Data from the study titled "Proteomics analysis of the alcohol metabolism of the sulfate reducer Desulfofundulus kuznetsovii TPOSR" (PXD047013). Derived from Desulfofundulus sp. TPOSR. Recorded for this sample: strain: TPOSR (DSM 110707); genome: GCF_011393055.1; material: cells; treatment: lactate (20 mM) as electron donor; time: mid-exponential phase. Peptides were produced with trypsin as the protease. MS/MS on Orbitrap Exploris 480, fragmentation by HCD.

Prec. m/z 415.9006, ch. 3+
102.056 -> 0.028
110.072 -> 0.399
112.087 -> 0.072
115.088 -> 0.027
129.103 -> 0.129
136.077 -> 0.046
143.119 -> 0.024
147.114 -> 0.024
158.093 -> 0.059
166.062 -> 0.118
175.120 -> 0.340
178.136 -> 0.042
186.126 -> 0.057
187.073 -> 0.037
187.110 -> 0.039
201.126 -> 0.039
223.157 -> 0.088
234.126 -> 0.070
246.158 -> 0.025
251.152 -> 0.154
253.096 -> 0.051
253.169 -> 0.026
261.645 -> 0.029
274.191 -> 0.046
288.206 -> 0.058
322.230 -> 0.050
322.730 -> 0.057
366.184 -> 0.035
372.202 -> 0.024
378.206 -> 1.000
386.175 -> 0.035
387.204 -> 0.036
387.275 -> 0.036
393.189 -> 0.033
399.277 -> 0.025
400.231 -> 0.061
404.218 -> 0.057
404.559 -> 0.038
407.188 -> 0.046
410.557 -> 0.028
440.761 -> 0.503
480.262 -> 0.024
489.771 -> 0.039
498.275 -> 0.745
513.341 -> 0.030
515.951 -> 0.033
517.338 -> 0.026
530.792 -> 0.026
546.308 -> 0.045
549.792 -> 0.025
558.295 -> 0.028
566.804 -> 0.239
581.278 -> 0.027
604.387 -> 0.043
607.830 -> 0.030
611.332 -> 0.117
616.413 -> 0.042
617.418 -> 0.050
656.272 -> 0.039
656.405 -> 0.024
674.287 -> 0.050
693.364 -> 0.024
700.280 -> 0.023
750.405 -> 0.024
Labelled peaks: y1 175.120; y2 246.158; y4 400.231; y6 611.332; y8^2 440.761; y9^2 498.275; y10^2 566.804; y10^3 378.206; b2 251.152; y1-NH3 158.093; y7-NH3 750.405; y10-NH3^2 558.295; a2 223.157; int. HD 253.096; imm H 110.072; imm R-NH3 112.087
Ranking: {"LHDLRPNPGAR": "99%"}
Modified residues: none | Chemical formula: C53H88N20O15 | Mass error: +4.9 ppm | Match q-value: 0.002 | Measured neutral mass: 1244.680 Da | Termini: one end was not made by the enzyme | Order taken from the database: L4-R5, P6-N7, P8-G9